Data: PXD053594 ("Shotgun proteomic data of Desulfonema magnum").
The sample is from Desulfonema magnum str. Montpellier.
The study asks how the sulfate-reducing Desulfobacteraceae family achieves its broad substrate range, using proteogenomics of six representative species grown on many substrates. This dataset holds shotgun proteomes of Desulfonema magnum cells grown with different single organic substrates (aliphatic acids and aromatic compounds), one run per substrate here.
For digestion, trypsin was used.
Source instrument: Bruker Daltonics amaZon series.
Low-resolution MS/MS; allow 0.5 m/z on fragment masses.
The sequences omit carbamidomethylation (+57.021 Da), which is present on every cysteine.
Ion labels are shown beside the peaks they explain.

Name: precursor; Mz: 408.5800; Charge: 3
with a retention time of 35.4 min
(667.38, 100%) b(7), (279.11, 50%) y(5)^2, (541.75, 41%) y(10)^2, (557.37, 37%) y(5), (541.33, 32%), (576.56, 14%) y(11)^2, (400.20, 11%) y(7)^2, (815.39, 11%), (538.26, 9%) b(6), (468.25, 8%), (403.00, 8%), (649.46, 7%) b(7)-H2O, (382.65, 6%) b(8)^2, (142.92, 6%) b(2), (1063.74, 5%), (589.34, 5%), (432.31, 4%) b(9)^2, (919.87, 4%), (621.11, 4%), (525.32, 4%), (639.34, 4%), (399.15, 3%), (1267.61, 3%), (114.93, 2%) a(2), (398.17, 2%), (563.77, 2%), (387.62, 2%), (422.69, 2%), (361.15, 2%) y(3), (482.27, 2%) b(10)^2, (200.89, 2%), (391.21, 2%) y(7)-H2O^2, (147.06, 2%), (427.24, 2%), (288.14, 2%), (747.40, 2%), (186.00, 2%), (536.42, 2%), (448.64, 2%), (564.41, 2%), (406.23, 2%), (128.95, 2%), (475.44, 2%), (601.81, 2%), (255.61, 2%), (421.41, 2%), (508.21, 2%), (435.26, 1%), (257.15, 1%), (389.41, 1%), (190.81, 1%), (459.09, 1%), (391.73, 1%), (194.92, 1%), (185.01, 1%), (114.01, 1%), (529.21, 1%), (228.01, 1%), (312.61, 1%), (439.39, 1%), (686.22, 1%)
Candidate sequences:
- AAGKPLEPVVDK: confident, 99%
PTMs: none
Chemical formula: C55H94N14O17
Theoretical neutral mass: 1222.6921 Da
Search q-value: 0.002
Precursor neutral mass: 1222.718 Da
Residues the ladder does not order: G3-P5, D11-K12